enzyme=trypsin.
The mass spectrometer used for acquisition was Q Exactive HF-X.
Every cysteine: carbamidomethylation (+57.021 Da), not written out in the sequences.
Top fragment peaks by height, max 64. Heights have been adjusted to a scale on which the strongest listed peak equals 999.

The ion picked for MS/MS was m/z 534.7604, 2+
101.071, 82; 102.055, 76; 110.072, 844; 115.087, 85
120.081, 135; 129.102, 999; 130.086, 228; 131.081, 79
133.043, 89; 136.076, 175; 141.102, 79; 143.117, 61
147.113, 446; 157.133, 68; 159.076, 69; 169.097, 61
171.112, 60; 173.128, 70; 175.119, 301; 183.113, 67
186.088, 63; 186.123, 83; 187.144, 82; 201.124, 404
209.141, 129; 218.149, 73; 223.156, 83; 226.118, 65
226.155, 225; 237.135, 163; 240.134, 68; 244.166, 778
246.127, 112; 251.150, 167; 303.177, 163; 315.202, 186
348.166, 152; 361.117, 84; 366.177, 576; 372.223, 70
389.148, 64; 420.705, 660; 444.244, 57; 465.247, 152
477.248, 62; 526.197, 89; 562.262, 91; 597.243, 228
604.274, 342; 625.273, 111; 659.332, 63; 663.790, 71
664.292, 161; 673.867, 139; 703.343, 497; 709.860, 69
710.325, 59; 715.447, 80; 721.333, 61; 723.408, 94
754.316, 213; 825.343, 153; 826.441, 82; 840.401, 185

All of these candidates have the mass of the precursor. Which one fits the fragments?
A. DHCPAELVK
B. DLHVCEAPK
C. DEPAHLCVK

B, which is DLHVCEAPK. b and y ions that find a matching peak: 2 for A, 13 for B and 2 for C.

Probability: 99%
Fragment matches: {"imm. E": 102.055, "imm. H": 110.072, "y1-H2O": 129.102, "y1-NH3": 130.086, "imm. C(cam)": 133.043, "internal-AP-CO": 141.102, "y1": 147.113, "internal-AP": 169.097, "a2": 201.124, "internal-HV-CO": 209.141, "internal-LH-CO": 223.156, "y2-H2O": 226.155, "internal-HV": 237.135, "y2": 244.166, "internal-LH": 251.150, "y3": 315.202, "b3-H2O": 348.166, "internal-CEA": 361.117, "b3": 366.177, "internal-VCE": 389.148, "y7++": 420.705, "y4": 444.244, "b4": 465.247, "y8++": 477.248, "y5": 604.274, "b5": 625.273, "y6": 703.343, "b6": 754.316, "y7": 840.401}